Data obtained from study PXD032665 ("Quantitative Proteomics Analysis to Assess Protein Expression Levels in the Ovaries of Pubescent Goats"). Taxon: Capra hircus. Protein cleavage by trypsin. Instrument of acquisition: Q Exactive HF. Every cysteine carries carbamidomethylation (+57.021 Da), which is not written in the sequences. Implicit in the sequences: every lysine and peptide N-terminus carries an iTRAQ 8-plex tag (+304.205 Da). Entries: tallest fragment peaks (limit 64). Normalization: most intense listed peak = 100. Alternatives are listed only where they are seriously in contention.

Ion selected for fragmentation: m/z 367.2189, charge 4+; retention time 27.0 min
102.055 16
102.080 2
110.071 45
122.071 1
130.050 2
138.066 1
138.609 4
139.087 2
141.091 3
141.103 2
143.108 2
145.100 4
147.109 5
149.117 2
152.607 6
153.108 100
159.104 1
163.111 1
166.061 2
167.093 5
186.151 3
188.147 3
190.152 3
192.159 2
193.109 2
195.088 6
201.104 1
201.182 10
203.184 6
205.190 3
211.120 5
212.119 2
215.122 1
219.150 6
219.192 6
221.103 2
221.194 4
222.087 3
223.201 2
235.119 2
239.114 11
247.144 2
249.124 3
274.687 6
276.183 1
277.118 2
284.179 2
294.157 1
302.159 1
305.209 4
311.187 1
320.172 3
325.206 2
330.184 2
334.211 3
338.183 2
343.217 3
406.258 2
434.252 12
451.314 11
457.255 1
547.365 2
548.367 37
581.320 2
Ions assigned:
451.314,y1
548.367,y2
274.687,y2++
343.217,y3++
434.252,b1
581.320,b2
406.258,a1
320.172,int(VTH-H2O)
338.183,int(VTH)
102.055,E immonium
110.071,H immonium
305.209,tag ion
Hits:
- EFVTHPK [probable, 95%]
Modified residues: only the fixed ones
Elemental formula: C54[13C]14H108N16[15N]2O17
Error: -5.8 ppm
Explained intensity: 36%
Backbone bonds with an ion: 5 of 6
Neutral mass: 1464.846 Da
Order not shown by the fragments: V3-T4